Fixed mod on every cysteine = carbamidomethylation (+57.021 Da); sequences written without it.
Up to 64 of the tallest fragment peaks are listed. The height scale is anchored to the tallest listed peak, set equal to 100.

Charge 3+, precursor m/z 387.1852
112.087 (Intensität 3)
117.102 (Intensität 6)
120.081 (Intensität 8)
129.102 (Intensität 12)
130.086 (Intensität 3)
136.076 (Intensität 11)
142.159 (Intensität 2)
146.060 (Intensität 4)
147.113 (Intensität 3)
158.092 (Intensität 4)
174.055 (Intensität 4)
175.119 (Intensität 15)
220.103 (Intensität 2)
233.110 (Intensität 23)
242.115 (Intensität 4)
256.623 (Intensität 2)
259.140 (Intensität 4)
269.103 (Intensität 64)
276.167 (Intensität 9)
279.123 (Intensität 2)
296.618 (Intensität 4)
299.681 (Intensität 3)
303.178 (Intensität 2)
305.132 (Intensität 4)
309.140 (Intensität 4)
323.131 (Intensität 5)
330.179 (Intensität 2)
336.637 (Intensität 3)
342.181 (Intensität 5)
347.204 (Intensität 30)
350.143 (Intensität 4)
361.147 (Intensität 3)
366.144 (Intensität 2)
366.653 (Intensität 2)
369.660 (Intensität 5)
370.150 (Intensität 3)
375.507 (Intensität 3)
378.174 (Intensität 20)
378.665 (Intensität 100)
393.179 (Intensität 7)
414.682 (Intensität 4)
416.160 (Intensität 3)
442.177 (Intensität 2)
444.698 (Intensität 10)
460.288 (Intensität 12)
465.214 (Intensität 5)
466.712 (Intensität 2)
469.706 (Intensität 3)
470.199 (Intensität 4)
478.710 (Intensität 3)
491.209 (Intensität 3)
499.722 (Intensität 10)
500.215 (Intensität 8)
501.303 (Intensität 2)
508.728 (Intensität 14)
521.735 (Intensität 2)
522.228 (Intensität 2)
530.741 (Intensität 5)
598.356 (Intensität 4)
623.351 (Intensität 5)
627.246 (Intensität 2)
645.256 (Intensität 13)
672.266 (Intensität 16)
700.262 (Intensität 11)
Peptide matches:
#1 VQGVDYLATR + a calcium ion in place of two protons (+37.947 Da) (site open) (90%)
Neutral mass: 1158.534 Da
Annotated peaks:
R-NH3 immonium 112.09
Y immonium 136.08
y1-NH3 158.09
y1 175.12
y2-NH3 259.14
y2 276.17
y3-NH3 330.18
y3 347.20
y4 460.29
y8^2 466.71
y9-H2O^2 521.74
y9-NH3^2 522.23
y9^2 530.74
y5 623.35
a6 672.27
b6 700.26

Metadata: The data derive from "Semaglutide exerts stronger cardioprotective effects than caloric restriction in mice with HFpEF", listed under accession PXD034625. The material is from Mus musculus. Sample conditions: material: blood plasma. Proteolysis: trypsin. The technique used to fragment the peptides was HCD.